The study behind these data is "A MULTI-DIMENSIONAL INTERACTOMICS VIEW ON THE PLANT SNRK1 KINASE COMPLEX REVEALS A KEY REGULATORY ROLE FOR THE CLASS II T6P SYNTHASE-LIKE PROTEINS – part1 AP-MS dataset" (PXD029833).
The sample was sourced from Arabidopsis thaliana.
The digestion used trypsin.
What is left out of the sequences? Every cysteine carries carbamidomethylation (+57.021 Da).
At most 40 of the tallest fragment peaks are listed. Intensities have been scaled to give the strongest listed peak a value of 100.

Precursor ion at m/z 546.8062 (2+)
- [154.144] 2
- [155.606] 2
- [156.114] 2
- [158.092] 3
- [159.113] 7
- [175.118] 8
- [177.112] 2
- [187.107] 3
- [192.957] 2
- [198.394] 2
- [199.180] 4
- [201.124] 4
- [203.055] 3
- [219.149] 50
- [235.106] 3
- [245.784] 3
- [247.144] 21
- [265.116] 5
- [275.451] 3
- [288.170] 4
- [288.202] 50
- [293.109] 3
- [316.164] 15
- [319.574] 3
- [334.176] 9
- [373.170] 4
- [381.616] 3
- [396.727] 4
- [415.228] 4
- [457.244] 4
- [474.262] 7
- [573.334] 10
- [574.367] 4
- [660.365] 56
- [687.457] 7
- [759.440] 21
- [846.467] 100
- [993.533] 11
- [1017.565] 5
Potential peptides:
* VFSVSVADLR	99%
PTMs: none
Formula: C49H81N13O15
Theoretical neutral mass: 1091.5975 Da
Matched intensity: 84%
Bond coverage: 8 of 9
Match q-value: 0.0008
Observed mass: 1091.598 Da
Matched peaks: 158.09: y1-17, 159.11: int(SV-28), 175.12: y1, 187.11: int(SV), 219.15: a2, 235.11: int(FS), 247.14: b2, 288.20: y2, 316.16: b3-18, 334.18: b3, 373.17: int(SVAD), 457.24: y4-17, 474.26: y4, 573.33: y5, 660.37: y6, 759.44: y7, 846.47: y8, 993.53: y9